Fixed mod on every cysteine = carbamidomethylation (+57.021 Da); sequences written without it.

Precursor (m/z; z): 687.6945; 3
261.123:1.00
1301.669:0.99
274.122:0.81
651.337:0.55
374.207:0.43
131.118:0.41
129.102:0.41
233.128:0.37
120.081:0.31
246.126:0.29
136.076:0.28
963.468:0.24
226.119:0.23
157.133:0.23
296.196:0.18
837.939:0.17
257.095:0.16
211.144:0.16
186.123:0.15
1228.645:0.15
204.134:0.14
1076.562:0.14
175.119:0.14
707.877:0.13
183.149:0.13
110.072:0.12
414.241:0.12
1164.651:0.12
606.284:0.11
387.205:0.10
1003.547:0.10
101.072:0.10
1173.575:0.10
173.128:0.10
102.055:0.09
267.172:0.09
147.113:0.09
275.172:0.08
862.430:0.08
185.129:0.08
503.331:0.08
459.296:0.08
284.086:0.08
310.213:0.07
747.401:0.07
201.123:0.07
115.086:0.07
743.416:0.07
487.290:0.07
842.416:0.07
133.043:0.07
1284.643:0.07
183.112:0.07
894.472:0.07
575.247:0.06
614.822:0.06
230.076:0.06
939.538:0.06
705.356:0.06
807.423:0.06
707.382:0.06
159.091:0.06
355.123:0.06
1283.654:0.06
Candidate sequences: {"LCLPYIPQLTDEDRLSK": "99%"}
Mods: only the fixed ones; Chemical formula: C91H149N23O29S; Theoretical neutral mass: 2060.0612 Da; Precursor error: +0.2 ppm; Intensity explained: 66%; Backbone bonds with an ion: 10 of 16; Taxon: Mus musculus; Measured neutral mass: 2060.062 Da
Peak annotations: 261.123 [internal-PY] | 1301.669 [y11] | 274.122 [b2] | 651.337 [y11²⁺] | 374.207 [y6²⁺] | 129.102 [y1-H2O] | 233.128 [internal-PY-CO] | 246.126 [a2] | 136.076 [immonium Y] | 963.468 [y8] | 226.119 [internal-PQ] | 837.939 [y14²⁺] | 211.144 [internal-LP] | 1076.562 [y9] | 707.877 [y12²⁺] | 183.149 [internal-LP-CO] | 387.205 [b3] | 101.072 [immonium Q] | 173.128 [internal-LS-CO] | 102.055 [immonium E] | 147.113 [y1] | 862.430 [y7] | 503.331 [y4] | 747.401 [y6] | 201.123 [internal-LS] | 487.290 [internal-LPYI] | 133.043 [immonium C(cam)] | 1284.643 [y11-NH3] | 183.112 [internal-LS-H2O] | 894.472 [y15²⁺] | 1283.654 [y11-H2O]

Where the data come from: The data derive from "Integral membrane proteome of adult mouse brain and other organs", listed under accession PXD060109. Organism(s): Mus musculus. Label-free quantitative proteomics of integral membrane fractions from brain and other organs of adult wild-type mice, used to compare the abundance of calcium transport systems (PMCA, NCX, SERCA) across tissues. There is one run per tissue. The sample: genotype: wild type; material: forebrain; extract: integral membrane fraction (carbonate-extracted); time: adult. Cleavage enzyme: trypsin.